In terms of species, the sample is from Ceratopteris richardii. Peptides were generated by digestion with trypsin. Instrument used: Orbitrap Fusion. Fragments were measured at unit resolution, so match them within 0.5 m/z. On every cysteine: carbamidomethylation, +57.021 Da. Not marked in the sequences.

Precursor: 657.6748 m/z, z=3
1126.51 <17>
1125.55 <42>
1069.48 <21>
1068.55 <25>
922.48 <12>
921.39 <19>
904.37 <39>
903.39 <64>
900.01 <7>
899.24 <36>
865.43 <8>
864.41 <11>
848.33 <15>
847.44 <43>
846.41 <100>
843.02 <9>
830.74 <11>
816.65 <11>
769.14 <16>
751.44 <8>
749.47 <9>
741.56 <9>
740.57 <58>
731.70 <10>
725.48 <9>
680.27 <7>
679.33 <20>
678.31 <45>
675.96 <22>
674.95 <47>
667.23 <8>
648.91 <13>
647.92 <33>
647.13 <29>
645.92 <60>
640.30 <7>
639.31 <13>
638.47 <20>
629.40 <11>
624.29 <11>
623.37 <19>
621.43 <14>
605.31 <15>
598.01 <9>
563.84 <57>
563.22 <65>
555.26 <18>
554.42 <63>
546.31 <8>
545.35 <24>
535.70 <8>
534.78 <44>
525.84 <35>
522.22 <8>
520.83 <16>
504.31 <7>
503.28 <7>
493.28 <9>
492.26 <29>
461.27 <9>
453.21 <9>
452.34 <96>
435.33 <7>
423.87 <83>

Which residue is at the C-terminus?
R = arginine.

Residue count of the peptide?
It contains 20 residues.

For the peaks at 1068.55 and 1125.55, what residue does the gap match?
A residue mass of 57.02, that of glycine (G), matches the observed gap of 57.00.

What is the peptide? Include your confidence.
AHIVTTPGSGFGPAGEGFIR - 99%

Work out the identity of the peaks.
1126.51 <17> b12 isotope
1125.55 <42> b12
1069.48 <21> b11 isotope
1068.55 <25> b11
922.48 <12> b10 isotope
921.39 <19> b10
904.37 <39> y9 isotope
903.39 <64> y9
900.01 <7> ?
899.24 <36> b19(2+)
865.43 <8> b9 isotope
864.41 <11> b9
848.33 <15> ?
847.44 <43> y8 isotope
846.41 <100> y8
843.02 <9> ?
830.74 <11> ?
816.65 <11> ?
769.14 <16> b17(2+)
751.44 <8> ?
749.47 <9> y7 or a8
741.56 <9> ?
740.57 <58> b16(2+)
731.70 <10> ?
725.48 <9> y15(2+)
680.27 <7> ?
679.33 <20> y6 isotope
678.31 <45> y6
675.96 <22> ?
674.95 <47> y14(2+)
667.23 <8> ?
648.91 <13> ?
647.92 <33> ?
647.13 <29> ?
645.92 <60> ?
640.30 <7> ?
639.31 <13> ?
638.47 <20> b14-H2O(2+)
629.40 <11> ?
624.29 <11> ?
623.37 <19> b6
621.43 <14> y5
605.31 <15> b6-H2O
598.01 <9> y12(2+)
563.84 <57> ?
563.22 <65> b12(2+)
555.26 <18> ?
554.42 <63> y11(2+)
546.31 <8> ?
545.35 <24> y11-H2O(2+)
535.70 <8> ?
534.78 <44> b11(2+)
525.84 <35> y10(2+)
522.22 <8> b5
520.83 <16> ?
504.31 <7> b5-H2O
503.28 <7> ?
493.28 <9> y4 isotope
492.26 <29> y4
461.27 <9> b10(2+)
453.21 <9> ?
452.34 <96> y9(2+) or b10-H2O(2+)
435.33 <7> y3
423.87 <83> ?

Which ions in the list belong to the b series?
b5, b6, b9, b10, b11, b12, b16, b17 and b19.